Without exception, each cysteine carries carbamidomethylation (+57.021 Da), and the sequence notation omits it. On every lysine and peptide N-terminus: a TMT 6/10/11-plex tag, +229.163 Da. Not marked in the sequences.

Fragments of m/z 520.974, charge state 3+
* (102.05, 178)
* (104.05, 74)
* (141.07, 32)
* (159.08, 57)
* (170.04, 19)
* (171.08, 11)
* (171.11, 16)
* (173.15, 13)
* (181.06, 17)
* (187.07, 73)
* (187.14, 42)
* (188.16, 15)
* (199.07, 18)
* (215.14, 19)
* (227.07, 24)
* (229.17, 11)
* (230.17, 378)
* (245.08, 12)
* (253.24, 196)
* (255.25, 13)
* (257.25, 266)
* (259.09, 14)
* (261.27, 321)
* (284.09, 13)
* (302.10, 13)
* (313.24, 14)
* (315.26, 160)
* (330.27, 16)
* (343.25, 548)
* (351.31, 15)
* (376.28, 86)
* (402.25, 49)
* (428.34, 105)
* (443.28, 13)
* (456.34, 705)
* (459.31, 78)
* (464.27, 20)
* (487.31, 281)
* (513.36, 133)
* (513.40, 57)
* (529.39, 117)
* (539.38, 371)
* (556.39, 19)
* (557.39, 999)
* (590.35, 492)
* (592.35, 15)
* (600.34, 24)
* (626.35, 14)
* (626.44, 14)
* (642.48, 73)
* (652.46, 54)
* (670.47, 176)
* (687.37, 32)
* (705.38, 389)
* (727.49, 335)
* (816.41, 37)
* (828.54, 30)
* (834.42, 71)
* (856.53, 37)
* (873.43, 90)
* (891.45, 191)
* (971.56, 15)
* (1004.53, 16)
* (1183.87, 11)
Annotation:
376.28 y1 +K
459.31 y2 +T(-h2o)
590.35 y3 +M
705.38 y4 +D
834.42 y5 +E
891.45 y6 +G
1004.53 y7 +L
343.25 b1 +L
456.34 b2 +I
557.39 b3 +T
670.47 b4 +L
727.49 b5 +G
856.53 b6 +E
971.56 b7 +D
687.37 y4-H2O
816.41 y5-H2O
873.43 y6-H2O
539.38 b3-H2O
652.46 b4-H2O
315.26 a1
428.34 a2
529.39 a3
642.48 a4
828.54 a6
159.08 int GE-CO
171.11 int LG
187.07 int GE
187.14 int IT-CO
215.14 int IT
227.07 int ED-H2O
245.08 int ED
284.09 int GED-H2O
302.10 int GED
102.05 imm. E
104.05 imm. M
230.17 tag ion
Rank 1: LITLGEDMT(-h2o)K
Reliability: 90%
Molecular formula: C64[13C]8H123N13[15N]2O20S
Matched intensity: 79%
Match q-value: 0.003

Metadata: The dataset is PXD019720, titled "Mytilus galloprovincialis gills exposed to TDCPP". The sample material stems from Mytilus galloprovincialis. The sample: run type: fraction series; material: gills; mixed conditions: control, solvent control (acetone) and TDCPP 10 µg/L at 7 and 28 days; extract: high pH reversed-phase peptide fraction; fraction: fraction 5. The protease used was trypsin. Instrument used: LTQ Orbitrap Elite.